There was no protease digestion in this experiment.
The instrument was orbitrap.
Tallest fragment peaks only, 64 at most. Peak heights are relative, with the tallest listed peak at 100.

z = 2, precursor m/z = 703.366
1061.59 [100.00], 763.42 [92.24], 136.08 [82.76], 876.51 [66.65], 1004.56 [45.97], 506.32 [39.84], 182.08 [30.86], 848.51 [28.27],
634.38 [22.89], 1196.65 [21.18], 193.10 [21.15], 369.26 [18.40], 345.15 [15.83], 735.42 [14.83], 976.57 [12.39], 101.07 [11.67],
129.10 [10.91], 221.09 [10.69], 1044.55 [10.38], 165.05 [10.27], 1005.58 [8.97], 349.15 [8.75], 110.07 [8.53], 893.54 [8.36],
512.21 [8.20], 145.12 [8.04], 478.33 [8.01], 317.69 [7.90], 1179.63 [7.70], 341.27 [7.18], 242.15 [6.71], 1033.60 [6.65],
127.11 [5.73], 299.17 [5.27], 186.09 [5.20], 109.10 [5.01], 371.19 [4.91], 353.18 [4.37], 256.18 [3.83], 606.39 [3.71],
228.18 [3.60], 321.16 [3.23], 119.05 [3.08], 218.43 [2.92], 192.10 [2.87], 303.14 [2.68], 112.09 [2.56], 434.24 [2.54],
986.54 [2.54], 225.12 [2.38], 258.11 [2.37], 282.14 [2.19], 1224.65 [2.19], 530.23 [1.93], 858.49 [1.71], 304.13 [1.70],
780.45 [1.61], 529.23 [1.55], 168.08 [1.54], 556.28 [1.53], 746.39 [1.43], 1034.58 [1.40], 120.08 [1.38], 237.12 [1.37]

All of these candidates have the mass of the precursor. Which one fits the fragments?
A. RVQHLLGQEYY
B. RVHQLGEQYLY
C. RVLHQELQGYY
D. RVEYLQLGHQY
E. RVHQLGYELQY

C
b and y ions that find a matching peak: 7 for A, 6 for B, 13 for C, 3 for D and 5 for E.

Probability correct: 0.99
Identified fragments:
immonium H: 110.07
immonium R-NH3: 112.09
immonium Y: 136.08
y1: 182.08
internal QG: 186.09
internal GY-CO: 193.10
internal GY: 221.09
a2: 228.18
internal LQ: 242.15
b2: 256.18
internal QE: 258.11
internal LQG: 299.17
b5++: 317.69
a3: 341.27
y2: 345.15
internal QGY: 349.15
internal QEL-H2O: 353.18
b3: 369.26
internal QEL: 371.19
a4: 478.33
b4: 506.32
y4-H2O: 512.21
y4: 530.23
a5: 606.39
b5: 634.38
a6: 735.42
b6-NH3: 746.39
b6: 763.42
a7: 848.51
b7-H2O: 858.49
b7: 876.51
a8: 976.57
b8: 1004.56
a9: 1033.60
b9-NH3: 1044.55
b9: 1061.59
b10: 1224.65